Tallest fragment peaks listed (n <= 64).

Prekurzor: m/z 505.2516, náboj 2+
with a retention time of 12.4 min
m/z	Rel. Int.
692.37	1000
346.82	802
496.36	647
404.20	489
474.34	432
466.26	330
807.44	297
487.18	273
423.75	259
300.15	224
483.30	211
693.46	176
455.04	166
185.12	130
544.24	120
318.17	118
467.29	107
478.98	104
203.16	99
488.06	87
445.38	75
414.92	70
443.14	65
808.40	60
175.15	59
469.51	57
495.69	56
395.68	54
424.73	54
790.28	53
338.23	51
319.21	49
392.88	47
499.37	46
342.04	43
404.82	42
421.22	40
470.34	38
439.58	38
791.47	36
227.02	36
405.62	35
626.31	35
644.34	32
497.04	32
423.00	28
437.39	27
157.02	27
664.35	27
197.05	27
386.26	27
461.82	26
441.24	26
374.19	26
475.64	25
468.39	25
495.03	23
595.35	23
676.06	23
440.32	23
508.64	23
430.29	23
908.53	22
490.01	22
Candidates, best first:
1. TTDPEKRY (high, 99%)
Molecular formula: C43H68N12O16 | Matched intensity: 64% | Cleavages seen: 6 of 7 | From protein: Plasminogen (PLG, P00747) | Taxon: Homo sapiens
Marked peaks:
a2: 175.15
b2-H2O: 185.12
b2: 203.16
b3-H2O: 300.15
b3: 318.17
y2: 338.23
y5++: 346.82
y6++: 404.20
y7++: 455.04
y3: 466.26
y3 iso1: 467.29
p-H2O++: 496.36
b5: 544.24
y4: 595.35
a6: 644.34
y5: 692.37
y5 iso1: 693.46
y6: 807.44
y6 iso1: 808.40
y7: 908.53

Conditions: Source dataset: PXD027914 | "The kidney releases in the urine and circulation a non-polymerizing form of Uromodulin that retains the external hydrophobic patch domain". The sample analysed here came from Homo sapiens. Recorded for this sample: method: Orbitrap Fusion Lumos, chymotrypsin digest, CID. Cleaved with chymotrypsin. Fragmentation by CID. Fragment tolerance: 0.5 m/z.